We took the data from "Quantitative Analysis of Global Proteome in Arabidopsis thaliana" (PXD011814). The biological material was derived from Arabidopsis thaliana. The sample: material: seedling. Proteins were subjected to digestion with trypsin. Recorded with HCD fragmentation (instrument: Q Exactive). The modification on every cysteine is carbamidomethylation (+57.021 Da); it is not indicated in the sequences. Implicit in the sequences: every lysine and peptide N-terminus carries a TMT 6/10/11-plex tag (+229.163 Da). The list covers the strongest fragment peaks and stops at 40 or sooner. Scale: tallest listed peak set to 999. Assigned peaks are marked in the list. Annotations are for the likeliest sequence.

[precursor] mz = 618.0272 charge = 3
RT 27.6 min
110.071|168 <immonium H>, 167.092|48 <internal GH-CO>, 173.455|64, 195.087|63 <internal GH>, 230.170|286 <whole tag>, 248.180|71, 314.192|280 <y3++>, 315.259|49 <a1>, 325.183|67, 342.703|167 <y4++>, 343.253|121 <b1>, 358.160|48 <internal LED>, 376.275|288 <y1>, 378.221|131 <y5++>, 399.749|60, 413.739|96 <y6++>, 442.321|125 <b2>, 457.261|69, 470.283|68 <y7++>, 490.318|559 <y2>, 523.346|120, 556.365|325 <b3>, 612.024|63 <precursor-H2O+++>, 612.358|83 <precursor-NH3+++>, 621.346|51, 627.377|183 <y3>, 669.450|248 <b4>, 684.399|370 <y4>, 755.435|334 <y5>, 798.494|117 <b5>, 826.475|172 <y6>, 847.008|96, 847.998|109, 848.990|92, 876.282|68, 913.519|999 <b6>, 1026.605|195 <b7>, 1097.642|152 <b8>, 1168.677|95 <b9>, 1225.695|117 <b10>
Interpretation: IVNLEDLAAGHNK
P(correct): 0.99
Molecular formula: C76[13C]8H140N20[15N]2O24
Intensity explained: 87%
Bonds covered: 12 of 12
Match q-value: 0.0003